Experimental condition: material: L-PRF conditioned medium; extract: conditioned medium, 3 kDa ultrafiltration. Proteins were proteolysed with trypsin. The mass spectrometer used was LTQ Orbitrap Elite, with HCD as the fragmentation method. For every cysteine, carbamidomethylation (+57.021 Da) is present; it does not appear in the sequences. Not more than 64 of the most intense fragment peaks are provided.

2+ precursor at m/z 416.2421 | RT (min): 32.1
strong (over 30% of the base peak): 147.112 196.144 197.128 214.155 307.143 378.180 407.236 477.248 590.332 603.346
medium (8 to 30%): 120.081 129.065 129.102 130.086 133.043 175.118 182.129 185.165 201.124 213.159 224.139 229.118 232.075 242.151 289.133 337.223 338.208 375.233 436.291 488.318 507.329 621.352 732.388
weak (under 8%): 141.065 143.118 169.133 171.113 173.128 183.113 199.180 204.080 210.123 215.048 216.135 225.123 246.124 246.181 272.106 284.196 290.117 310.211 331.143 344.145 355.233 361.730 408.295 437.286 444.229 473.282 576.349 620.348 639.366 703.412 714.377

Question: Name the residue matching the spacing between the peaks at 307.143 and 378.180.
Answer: The distance between the peaks is 71.037, which fits the residue mass of alanine (A), 71.037.

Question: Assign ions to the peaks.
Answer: 378.180 y3, 590.332 y5, 307.143 y2, 477.248 y4, 407.236 prec-H2O++, 214.155 a2, 147.112 y1, 224.139 b2-H2O, 129.102 y1-H2O, 133.043 imm C(cam), 507.329 b5-H2O, 337.223 b3-H2O, 436.291 b4-H2O, 232.075 int. AC, 130.086 y1-NH3, 185.165 int. LV-CO, 338.208 b3-NH3, 213.159 int. LV, 289.133 y2-H2O, 242.151 b2, 331.143 int. VAC, 204.080 int. AC-CO, 290.117 y2-NH3, 703.412 y6, 225.123 b2-NH3, 284.196 int. LVA, 355.233 b3, 171.113 int. VA, 444.229 int. LVAC, 143.118 int. VA-CO

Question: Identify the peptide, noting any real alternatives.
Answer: QLLVACK
Conf.: 99%
Could also be: -

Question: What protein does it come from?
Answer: Talin-1 (TLN1, Q9Y490), residues 2437 to 2443 (not unique: other genes encoding it, 1).

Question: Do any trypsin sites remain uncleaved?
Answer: Missed sites: 0.

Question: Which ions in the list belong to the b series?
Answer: b2 and b3.